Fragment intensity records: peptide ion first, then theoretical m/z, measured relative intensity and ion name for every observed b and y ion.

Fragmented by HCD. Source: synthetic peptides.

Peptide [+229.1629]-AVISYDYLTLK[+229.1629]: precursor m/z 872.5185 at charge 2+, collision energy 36
301.207	76	b1
376.276	46	y1
400.276	75	b2
489.360	24	y2
513.360	55	b3
590.407	49	y3
600.392	28	b4
703.492	23	y4
763.455	22	b5
866.555	48	y5
878.482	100	b6
981.582	24	y6
1041.545	42	b7
1154.630	31	b8
1231.677	63	y8
1255.677	22	b9
1344.761	31	y9
1443.830	17	y10

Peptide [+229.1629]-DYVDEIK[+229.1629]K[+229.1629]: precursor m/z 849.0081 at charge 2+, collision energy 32
345.197	51	b1
376.276	41	y1
488.334	72	y4++
508.260	32	b2
545.847	9	y5++
595.381	4	y6++
607.329	24	b3
661.374	23	b7++
676.913	100	y7++
722.356	79	b4
733.534	33	y2
846.618	25	y3
851.398	29	b5
964.482	16	b6
975.660	59	y4
1090.687	27	y5
1189.756	12	y6
1321.740	10	b7
1352.819	18	y7

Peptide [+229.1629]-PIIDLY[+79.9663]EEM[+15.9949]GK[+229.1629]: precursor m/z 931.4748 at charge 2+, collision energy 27
376.276	57	y1
433.297	26	y2
440.307	49	b2
553.391	57	b3
580.333	13	y3
668.418	100	b4
781.502	17	b5
1081.447	12	y6
1194.531	52	y7
1282.617	12	b8
1309.558	28	y8
1422.642	23	y9

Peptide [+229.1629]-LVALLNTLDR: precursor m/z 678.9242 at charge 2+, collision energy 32
175.119	100	y1
290.146	4	y2
343.254	68	b1
403.230	3	y3
442.323	42	b2
504.278	3	y4
513.360	33	b3
618.321	10	y5
626.444	41	b4
731.405	16	y6
739.528	34	b5
844.489	18	y7
853.571	19	b6
915.526	48	y8
954.619	16	b7
1014.594	69	y9
1067.703	6	b8
1182.729	55	b9

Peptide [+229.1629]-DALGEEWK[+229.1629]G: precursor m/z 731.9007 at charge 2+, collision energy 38
345.197	100	b1
416.234	73	b2
433.297	46	y2
529.318	46	b3
586.340	28	b4
619.377	43	y3
694.385	17	b8++
715.382	61	b5
748.419	35	y4
844.425	62	b6
877.462	14	y5
934.483	53	y6
1030.504	16	b7
1047.567	30	y7
1118.604	28	y8

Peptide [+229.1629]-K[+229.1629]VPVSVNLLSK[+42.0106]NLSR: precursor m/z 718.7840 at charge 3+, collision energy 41
175.119	21	y1
262.151	9	y2
294.218	52	b1++
343.752	68	b2++
375.235	4	y3
392.278	15	b3++
441.812	51	b4++
485.328	73	b5++
489.278	8	y4
534.863	33	b6++
587.428	35	b1
591.884	100	b7++
648.426	24	b8++
659.383	14	y5
686.497	27	b2
704.968	8	b9++
746.416	51	y6
859.500	43	y7
969.650	9	b5
972.584	19	y8
1086.627	26	y9
1182.761	6	b7
1185.695	8	y10
1272.727	21	y11
1468.848	17	y13

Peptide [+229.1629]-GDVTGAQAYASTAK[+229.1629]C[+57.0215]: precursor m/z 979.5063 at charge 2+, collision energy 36
179.048	9	y1
287.192	11	b1
402.219	100	b2
501.287	36	b3
536.306	38	y2
602.335	33	b4
607.344	27	y3
659.356	26	b5
708.391	21	y4
730.393	33	b6
795.423	39	y5
858.452	44	b7
866.460	43	y6
890.486	44	b14++
929.489	38	b8
1029.524	27	y7
1092.552	23	b9
1100.561	22	y8
1163.589	14	b10
1228.619	8	y9
1250.621	8	b11
1356.678	8	y11
1422.706	7	b13
1457.726	6	y12

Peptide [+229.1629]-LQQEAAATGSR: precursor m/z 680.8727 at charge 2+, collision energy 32
175.119	50	y1
343.254	75	b1
471.313	50	b2
599.371	25	b3
633.331	50	y7
728.414	50	b4
762.374	25	y8
799.451	25	b5
870.488	50	b6
890.433	50	y9
941.525	50	b7
1018.491	100	y10
1042.573	25	b8
1186.627	25	b10